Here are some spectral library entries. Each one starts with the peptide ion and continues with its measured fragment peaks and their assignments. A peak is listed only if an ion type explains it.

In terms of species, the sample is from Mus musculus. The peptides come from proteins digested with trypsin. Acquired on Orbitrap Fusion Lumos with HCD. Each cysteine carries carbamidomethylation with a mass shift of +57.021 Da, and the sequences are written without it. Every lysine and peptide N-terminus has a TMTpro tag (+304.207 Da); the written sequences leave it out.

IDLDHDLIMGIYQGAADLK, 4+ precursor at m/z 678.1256
1. m/z 101.071 (0.08) (immonium Q)
2. m/z 136.076 (0.39) (immonium Y)
3. m/z 305.215 (0.13) (tag ion)
4. m/z 405.213 (0.11) (internal-IYQ)
5. m/z 451.320 (1.00) (y1+)
6. m/z 507.266 (0.44) (b6++)
7. m/z 533.325 (0.06) (b2+)
8. m/z 563.807 (0.46) (b7++)
9. m/z 564.406 (0.28) (y2+)
10. m/z 620.350 (0.20) (b8++)
11. m/z 620.848 (0.23) (b8++ 13C)
12. m/z 661.423 (0.22) (y3-H2O+)
13. m/z 685.868 (0.10) (b9++)
14. m/z 686.369 (0.13) (b9++ 13C)
15. m/z 714.382 (0.31) (b10++)
16. m/z 714.881 (0.50) (b10++ 13C)
17. m/z 750.473 (0.14) (y4+)
18. m/z 761.437 (0.09) (b4+)
19. m/z 1013.532 (0.06) (b6+)
Assignment confidence: 99%

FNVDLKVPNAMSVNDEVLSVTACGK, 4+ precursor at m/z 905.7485
1. m/z 201.123 (0.03) (internal-LS)
2. m/z 230.077 (0.03) (internal-ND)
3. m/z 245.077 (0.02) (internal-DE)
4. m/z 283.140 (0.05) (internal-PNA)
5. m/z 305.214 (0.04) (tag ion)
6. m/z 334.689 (0.05) (y3++)
7. m/z 359.120 (0.05) (internal-NDE)
8. m/z 414.180 (0.02) (internal-PNAM)
9. m/z 451.320 (0.10) (y1+)
10. m/z 452.284 (0.03) (b1+)
11. m/z 458.188 (0.02) (internal-VNDE)
12. m/z 501.212 (0.02) (internal-PNAMS)
13. m/z 508.341 (0.25) (y2+)
14. m/z 566.326 (0.02) (b2+)
15. m/z 663.408 (0.33) (b6++)
16. m/z 665.396 (0.02) (b3+)
17. m/z 668.372 (0.31) (y3+)
18. m/z 712.942 (1.00) (b7++)
19. m/z 739.410 (0.18) (y4+)
20. m/z 780.421 (0.08) (b4+)
21. m/z 818.490 (0.08) (b9++)
22. m/z 839.452 (0.02) (y13-H2O++)
23. m/z 840.457 (0.27) (y5+)
24. m/z 854.008 (0.11) (b10++)
25. m/z 893.510 (0.03) (b5+)
26. m/z 919.528 (0.20) (b11++)
27. m/z 939.525 (0.05) (y6+)
28. m/z 954.040 (0.07) (b12-H2O++)
29. m/z 963.045 (0.11) (b12++)
30. m/z 1003.574 (0.06) (b13-H2O++)
31. m/z 1012.579 (0.09) (b13++)
32. m/z 1026.558 (0.07) (y7+)
33. m/z 1069.597 (0.05) (b14++)
34. m/z 1127.116 (0.08) (b15++)
35. m/z 1139.645 (0.04) (y8+)
36. m/z 1183.119 (0.02) (b16-NH3++)
37. m/z 1191.634 (0.20) (b16++)
38. m/z 1241.171 (0.06) (b17++)
39. m/z 1325.806 (0.03) (b6+)
40. m/z 1332.224 (0.02) (b19-H2O++)
41. m/z 1424.872 (0.05) (b7+)
Assignment confidence: 99%